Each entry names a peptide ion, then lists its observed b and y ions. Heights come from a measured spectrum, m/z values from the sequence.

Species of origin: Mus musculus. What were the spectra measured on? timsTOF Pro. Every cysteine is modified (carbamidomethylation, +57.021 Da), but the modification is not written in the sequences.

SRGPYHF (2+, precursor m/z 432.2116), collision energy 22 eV
301.16 (453) = b3
303.15 (535) = y2
398.21 (174) = b4
466.21 (465) = y3
561.28 (1000) = b5
563.26 (448) = y4
620.28 (419) = y5
698.34 (663) = b6

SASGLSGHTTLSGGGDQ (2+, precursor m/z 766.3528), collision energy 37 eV
303.13 (487) = b4
319.12 (354) = y3
376.15 (277) = y4
416.21 (236) = b5
433.17 (554) = y5
503.25 (56) = b6
520.20 (1000) = y6
560.27 (205) = b7
633.28 (297) = y7
697.33 (149) = b8
734.33 (97) = y8
798.37 (338) = b9
835.38 (185) = y9
899.42 (502) = b10
972.44 (302) = y10
1012.51 (549) = b11
1029.46 (56) = y11
1099.54 (328) = b12

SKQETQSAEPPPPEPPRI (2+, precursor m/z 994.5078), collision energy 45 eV
473.24 (754) = b4
482.31 (787) = y4
574.28 (541) = b5
702.34 (623) = b6
789.37 (426) = b7
805.46 (1000) = y7
860.41 (787) = b8
989.45 (885) = b9
999.56 (738) = y9

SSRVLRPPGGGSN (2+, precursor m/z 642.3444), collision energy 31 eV
331.17 (932) = b3
488.21 (898) = y6
585.26 (1000) = y7
699.43 (644) = b6
741.36 (695) = y8
953.52 (491) = y10

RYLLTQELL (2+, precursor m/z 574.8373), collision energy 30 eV
546.34 (832) = b4
647.39 (578) = b5
716.42 (614) = y6
775.45 (855) = b6
904.49 (1000) = b7
1017.57 (735) = b8

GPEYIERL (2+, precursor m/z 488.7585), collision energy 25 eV
417.25 (859) = y3
447.19 (732) = b4
530.33 (789) = y4
560.27 (324) = b5
693.39 (930) = y5
822.44 (1000) = y6

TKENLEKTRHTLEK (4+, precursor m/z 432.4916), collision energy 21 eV
359.19 (358) = b3
442.75 (310) = y7²⁺
473.24 (460) = b4
490.29 (219) = y4
506.80 (449) = y8²⁺
550.81 (1000) = b9²⁺
571.32 (481) = y9²⁺
586.32 (374) = b5
619.34 (267) = b10²⁺
627.86 (134) = y10²⁺
684.88 (369) = y11²⁺
726.40 (294) = b12²⁺
749.40 (487) = y12²⁺
884.49 (53) = y7
944.50 (107) = b8
1012.59 (48) = y8

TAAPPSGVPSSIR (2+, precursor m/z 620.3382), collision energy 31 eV
559.32 (460) = y5
681.36 (667) = b8
715.41 (238) = y7
802.44 (1000) = y8
899.49 (428) = y9
996.55 (968) = y10
1067.58 (143) = y11